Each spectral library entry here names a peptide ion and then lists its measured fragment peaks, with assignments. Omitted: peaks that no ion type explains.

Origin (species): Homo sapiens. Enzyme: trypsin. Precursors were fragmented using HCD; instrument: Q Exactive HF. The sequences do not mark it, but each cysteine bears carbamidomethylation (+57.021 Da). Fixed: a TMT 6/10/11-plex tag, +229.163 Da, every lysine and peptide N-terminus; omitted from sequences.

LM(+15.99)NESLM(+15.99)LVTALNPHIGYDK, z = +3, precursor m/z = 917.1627
* 110.072/474 imm. H
* 136.076/118 imm. Y
* 230.170/999 whole tag
* 315.259/110 a1
* 343.253/114 b1
* 376.276/673 y1
* 481.268/86 y6^2+
* 491.303/118 y2
* 529.796/62 y7^2+
* 654.366/89 y3
* 669.376/64 b4-64
* 711.388/685 y4
* 733.375/112 b4
* 756.410/74 b5-64
* 802.397/69 b5-18
* 820.408/170 b5
* 824.471/487 y5
* 869.492/95 b6-64
* 933.493/232 b6
* 961.530/122 y6
* 1016.528/183 b7-64
* 1058.583/255 y7
* 1080.526/181 b7
* 1129.611/97 b8-64
* 1228.680/57 b9-64
Confidence in the match: very high, 99%

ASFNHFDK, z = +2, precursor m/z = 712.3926
* 110.072/378 imm. H
* 120.081/37 imm. F
* 230.170/999 whole tag
* 252.109/45 int. NH
* 273.212/129 a1
* 301.207/119 b1
* 360.245/48 a2
* 376.276/479 y1
* 388.240/158 b2
* 399.177/27 int. FNH
* 400.162/27 int. HFD
* 491.303/114 y2
* 507.313/113 a3
* 535.307/100 b3
* 621.355/62 a4
* 638.372/206 y3
* 649.351/187 b4
* 703.878/31 prec-17^2+
* 758.414/157 a5
* 775.429/102 y4
* 786.408/116 b5
* 889.473/34 y5
* 905.485/40 a6
* 933.479/34 b6
* 1048.504/126 b7
Confidence in the match: very high, 99%

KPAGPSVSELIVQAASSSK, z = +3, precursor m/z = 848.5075
* 217.082/21 int. SE
* 228.134/43 int. VQ
* 230.170/378 whole tag
* 294.218/26 b1^2+
* 299.171/34 int. VQA
* 330.166/21 int. SEL
* 376.276/179 y1
* 406.774/48 b4^2+
* 463.308/152 y2
* 489.811/29 b6-18^2+
* 498.816/187 b6^2+
* 539.345/30 b7-18^2+
* 548.350/175 b7^2+
* 550.340/145 y3
* 559.433/52 a1
* 582.861/82 b8-18^2+
* 587.428/265 b1
* 591.866/242 b8^2+
* 637.372/263 y4
* 647.382/229 b9-18^2+
* 656.387/999 b9^2+
* 703.924/22 b10-18^2+
* 708.409/258 y5
* 712.929/501 b10^2+
* 755.518/36 b3
* 769.471/116 b11^2+
* 779.446/239 y6
* 812.538/29 b4
* 819.004/21 b12^2+
* 889.493/24 y7-18
* 890.477/70 y7-17
* 907.505/155 y7
* 1006.573/117 y8
* 1095.694/27 b7
* 1119.657/30 y9
* 1182.728/21 b8
* 1311.768/56 b9
* 1424.851/36 b10
Confidence in the match: very high, 99%

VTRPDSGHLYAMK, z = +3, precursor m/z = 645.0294
* 110.072/753 imm. H
* 136.076/93 imm. Y
* 230.170/999 whole tag
* 282.120/48 int. SGH
* 301.244/58 a1
* 329.239/108 b1
* 376.276/300 y1
* 399.738/276 b5^2+
* 430.287/42 b2
* 471.764/97 b7^2+
* 496.280/56 y6^2+
* 507.317/271 y2
* 531.780/78 b8-17^2+
* 540.294/353 b8^2+
* 569.361/88 b3-17
* 578.354/331 y3
* 596.836/193 b9^2+
* 678.368/160 b10^2+
* 713.886/107 b11^2+
* 741.417/434 y4
* 781.441/108 b5-17
* 798.467/109 b5
* 854.501/130 y5
* 925.494/145 b7-17
* 942.522/62 b7
* 1051.584/73 a8
* 1079.580/76 b8
* 1135.611/67 y8
Confidence in the match: very high, 99%

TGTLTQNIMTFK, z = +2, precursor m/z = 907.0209
* 120.081/162 imm. F
* 230.170/999 whole tag
* 303.223/85 a1
* 331.218/119 b1
* 344.156/55 int. TQN
* 376.276/360 y1
* 388.240/92 b2
* 461.292/93 a3
* 471.276/39 b3-18
* 489.287/249 b3
* 523.344/146 y2
* 574.377/76 a4
* 602.372/136 b4
* 624.392/167 y3
* 675.426/48 a5
* 685.409/35 b5-18
* 703.419/115 b5
* 755.433/147 y4
* 831.477/102 b6
* 868.517/48 y5
* 945.520/224 b7
* 982.558/58 y6
* 1058.604/64 b8
* 1189.645/43 b9
Confidence in the match: very high, 99%

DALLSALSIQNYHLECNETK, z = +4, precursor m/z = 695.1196
* 110.072/546 imm. H
* 136.076/148 imm. Y
* 159.077/47 int. SA
* 173.129/197 int. LS-28
* 183.113/131 int. LS-18
* 201.123/115 int. LS
* 223.155/86 int. HL-28
* 230.170/483 whole tag
* 242.150/53 int. IQ
* 243.109/93 int. QN
* 251.150/108 int. HL
* 301.129/110 int. YH
* 345.197/205 b1
* 376.276/429 y1
* 388.239/125 a2
* 415.173/68 int. NYH
* 416.234/487 b2
* 477.324/418 y2
* 501.323/167 a3
* 529.319/999 b3
* 588.356/69 y3-18
* 606.366/129 y3
* 614.408/51 a4
* 630.317/44 y8^2+
* 642.403/496 b4
* 701.440/58 a5
* 711.424/574 b5-18
* 720.408/108 y4
* 729.434/461 b5
* 772.477/57 a6
* 782.461/228 b6-18
* 800.472/329 b6
* 880.440/164 y5
* 913.556/79 b7
* 982.577/136 b8-18
* 991.472/63 y6-18
* 992.458/55 y6-17
* 1009.482/209 y6
* 1105.544/43 y7-17
* 1122.567/164 y7
* 1259.626/52 y8
* 1260.628/59 y8 M+1
Confidence in the match: very high, 99%